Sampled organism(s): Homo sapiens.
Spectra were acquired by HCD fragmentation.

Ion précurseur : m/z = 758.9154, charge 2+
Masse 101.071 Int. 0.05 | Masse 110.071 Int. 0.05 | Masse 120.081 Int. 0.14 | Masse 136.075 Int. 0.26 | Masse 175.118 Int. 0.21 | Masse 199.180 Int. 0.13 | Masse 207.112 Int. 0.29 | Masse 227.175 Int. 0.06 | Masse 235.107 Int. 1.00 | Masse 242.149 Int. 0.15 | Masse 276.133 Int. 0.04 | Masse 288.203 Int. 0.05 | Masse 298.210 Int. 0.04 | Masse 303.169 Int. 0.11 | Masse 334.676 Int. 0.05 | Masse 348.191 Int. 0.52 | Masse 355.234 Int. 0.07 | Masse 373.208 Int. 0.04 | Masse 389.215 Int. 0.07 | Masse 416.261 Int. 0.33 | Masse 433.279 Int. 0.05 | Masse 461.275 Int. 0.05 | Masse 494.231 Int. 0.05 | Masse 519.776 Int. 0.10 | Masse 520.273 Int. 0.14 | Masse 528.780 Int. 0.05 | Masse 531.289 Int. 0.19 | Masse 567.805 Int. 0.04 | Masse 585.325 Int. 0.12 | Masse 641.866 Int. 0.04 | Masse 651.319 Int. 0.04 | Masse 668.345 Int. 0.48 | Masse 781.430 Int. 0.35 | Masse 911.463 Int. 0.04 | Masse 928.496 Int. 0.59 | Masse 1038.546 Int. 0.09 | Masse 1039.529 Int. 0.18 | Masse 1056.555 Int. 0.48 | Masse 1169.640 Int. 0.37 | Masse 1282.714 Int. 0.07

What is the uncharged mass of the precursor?
1515.816 Da, i.e. (m/z − 1.00728) × 2.

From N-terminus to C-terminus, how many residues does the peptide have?
Length: 12 residues.

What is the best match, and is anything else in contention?
* YAIIQFLHDQLR (confident)

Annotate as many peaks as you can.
{"y1": 175.118, "y2": 288.203, "y3": 416.261, "y4": 531.289, "y5": 668.345, "y6": 781.430, "y7": 928.496, "y8": 1056.555, "y8 2+": 528.780, "y9": 1169.640, "y9 2+": 585.325, "y10": 1282.714, "y10 2+": 641.866, "b2": 235.107, "b3": 348.191, "b4": 461.275, "y5-NH3": 651.319, "y8-H2O": 1038.546, "y8-NH3": 1039.529, "y8-H2O 2+": 519.776, "y8-NH3 2+": 520.273, "a2": 207.112, "a4": 433.279, "internal-II-CO": 199.180, "internal-II": 227.175, "internal-IQ": 242.149, "internal-QF": 276.133, "internal-AII": 298.210, "internal-IIQ": 355.234, "internal-IQF": 389.215, "internal-LHDQ": 494.231, "Imm-Q": 101.071, "Imm-H": 110.071, "Imm-F": 120.081, "Imm-Y": 136.075}